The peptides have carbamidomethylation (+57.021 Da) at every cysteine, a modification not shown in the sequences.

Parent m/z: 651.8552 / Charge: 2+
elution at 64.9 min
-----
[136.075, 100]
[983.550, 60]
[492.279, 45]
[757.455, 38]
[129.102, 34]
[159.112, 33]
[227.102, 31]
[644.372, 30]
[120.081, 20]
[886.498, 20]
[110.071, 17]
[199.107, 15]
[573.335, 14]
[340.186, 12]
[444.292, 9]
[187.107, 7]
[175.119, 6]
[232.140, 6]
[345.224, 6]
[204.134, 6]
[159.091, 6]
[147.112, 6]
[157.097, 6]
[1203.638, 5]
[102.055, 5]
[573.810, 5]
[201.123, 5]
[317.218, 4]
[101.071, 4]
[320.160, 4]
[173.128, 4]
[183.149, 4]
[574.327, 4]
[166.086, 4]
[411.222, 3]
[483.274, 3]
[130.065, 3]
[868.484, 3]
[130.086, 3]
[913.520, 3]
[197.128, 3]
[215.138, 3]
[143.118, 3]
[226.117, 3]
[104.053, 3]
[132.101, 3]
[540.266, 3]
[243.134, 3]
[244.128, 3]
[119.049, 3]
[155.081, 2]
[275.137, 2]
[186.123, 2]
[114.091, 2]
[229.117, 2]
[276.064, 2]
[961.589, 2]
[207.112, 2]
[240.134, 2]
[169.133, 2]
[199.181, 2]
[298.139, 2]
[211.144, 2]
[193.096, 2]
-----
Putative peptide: VGYPELAEVLGR
Chance of being right: 99%
Formula: C59H95N15O18; Calculated monoisotopic mass: 1301.6980 Da; Taxon: Homo sapiens; Measured neutral mass: 1301.696 Da
Fragment assignments: 136.075 = imm Y; 983.550 = y_9; 492.279 = y_9++; 757.455 = y_7; 129.102 = a_2; 227.102 = int. PE; 644.372 = y_6; 886.498 = y_8; 199.107 = int. PE-CO; 573.335 = y_5; 340.186 = int. PEL; 444.292 = y_4; 175.119 = y_1; 232.140 = y_2; 345.224 = y_3; 157.097 = b_2; 1203.638 = y_11; 102.055 = imm E; 573.810 = y_10++; 201.123 = int. EV-CO; 320.160 = b_3; 411.222 = int. PELA; 483.274 = y_9-H2O++; 868.484 = y_8-H2O; 215.138 = int. EL-CO; 540.266 = int. PELAE; 243.134 = int. EL; 229.117 = int. EV

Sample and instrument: Organism of origin: Homo sapiens. Proteins were cut into peptides with trypsin. Which fragmentation method? HCD.